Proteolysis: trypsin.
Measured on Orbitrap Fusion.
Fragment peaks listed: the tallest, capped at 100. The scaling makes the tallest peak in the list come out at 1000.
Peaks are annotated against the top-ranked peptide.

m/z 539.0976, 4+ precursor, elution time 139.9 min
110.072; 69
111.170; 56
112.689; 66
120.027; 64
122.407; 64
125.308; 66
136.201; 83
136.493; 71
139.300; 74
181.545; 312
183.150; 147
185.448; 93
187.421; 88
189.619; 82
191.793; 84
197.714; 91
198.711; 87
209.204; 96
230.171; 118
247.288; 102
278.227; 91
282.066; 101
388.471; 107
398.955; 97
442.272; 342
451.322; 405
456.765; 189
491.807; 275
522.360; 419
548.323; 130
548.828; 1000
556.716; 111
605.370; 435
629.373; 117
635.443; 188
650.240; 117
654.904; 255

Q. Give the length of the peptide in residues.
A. The peptide is 14 residues long.

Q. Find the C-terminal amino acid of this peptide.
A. Lysine (K)

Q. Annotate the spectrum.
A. immonium H = 110.072, b5^2 = 442.272, y1 = 451.322, b6^2 = 491.807, y2 = 522.360, b7^2 = 548.828, b8^2 = 605.370, y3 = 635.443, b9^2 = 654.904

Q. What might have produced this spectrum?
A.
#1 ALHEK[TMTpro]VNIVPLIAK[TMTpro]: very high, 99%

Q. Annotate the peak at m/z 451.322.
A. m/z: 451.322 | Ion: y1 | Description: the last residue (K), charge 1+

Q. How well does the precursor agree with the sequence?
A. We calculate m/z 539.0971, so the error is +0.9 ppm.

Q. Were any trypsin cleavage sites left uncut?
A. The peptide has 1, after K5.